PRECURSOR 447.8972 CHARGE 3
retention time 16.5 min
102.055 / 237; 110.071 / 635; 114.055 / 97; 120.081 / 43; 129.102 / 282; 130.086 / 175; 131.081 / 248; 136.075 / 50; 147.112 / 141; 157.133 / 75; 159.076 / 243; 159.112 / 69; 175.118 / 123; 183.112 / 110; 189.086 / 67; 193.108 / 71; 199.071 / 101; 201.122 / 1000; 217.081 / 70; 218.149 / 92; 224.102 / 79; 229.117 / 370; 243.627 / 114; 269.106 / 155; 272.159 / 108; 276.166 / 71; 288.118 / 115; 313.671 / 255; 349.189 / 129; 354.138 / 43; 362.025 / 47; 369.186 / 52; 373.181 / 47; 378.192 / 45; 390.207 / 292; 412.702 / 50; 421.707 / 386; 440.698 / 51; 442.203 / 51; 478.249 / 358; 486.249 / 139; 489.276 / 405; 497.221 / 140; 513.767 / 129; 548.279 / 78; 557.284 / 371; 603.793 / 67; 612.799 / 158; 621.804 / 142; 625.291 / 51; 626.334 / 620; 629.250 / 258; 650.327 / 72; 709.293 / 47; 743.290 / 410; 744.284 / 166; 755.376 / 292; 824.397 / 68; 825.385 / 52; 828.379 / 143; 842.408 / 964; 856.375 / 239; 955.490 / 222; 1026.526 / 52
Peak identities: 102.055 = imm. E, 110.071 = imm. H, 131.081 = SA-CO internal, 159.076 = SA internal, 175.118 = y1, 189.086 = ES-CO internal, 199.071 = ES-H2O internal, 201.122 = a2, 217.081 = ES internal, 229.117 = b2, 272.159 = SAL internal, 276.166 = y2, 288.118 = ESA internal, 313.671 = y5²⁺, 354.138 = SEH internal, 369.186 = y6-H2O²⁺, 373.181 = y3-NH3, 378.192 = y6²⁺, 390.207 = y3, 412.702 = y7-H2O²⁺, 421.707 = y7²⁺, 478.249 = y8²⁺, 489.276 = y4, 513.767 = y9²⁺, 548.279 = y10-H2O²⁺, 557.284 = y10²⁺, 612.799 = y11-H2O²⁺, 621.804 = y11²⁺, 626.334 = y5, 755.376 = y6, 824.397 = y7-H2O, 825.385 = y7-NH3, 842.408 = y7, 955.490 = y8, 1026.526 = y9
Potential peptides:
#1 VESALSEHVNTR [99%]
PTMs: none | Theoretical neutral mass: 1340.6684 Da | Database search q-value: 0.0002 | Protein: GRIP and coiled-coil domain-containing protein 2-like (LOC116301995, A0A6P8IJG5) | Protein positions: 1923-1934

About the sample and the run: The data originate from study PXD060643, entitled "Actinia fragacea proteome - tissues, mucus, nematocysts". Sample source (organism): Actinia fragacea. Conditions of this sample: extract: SDT buffer protein extract, trypsin digest. Proteins were cut into peptides with trypsin. Source instrument: Q Exactive HF.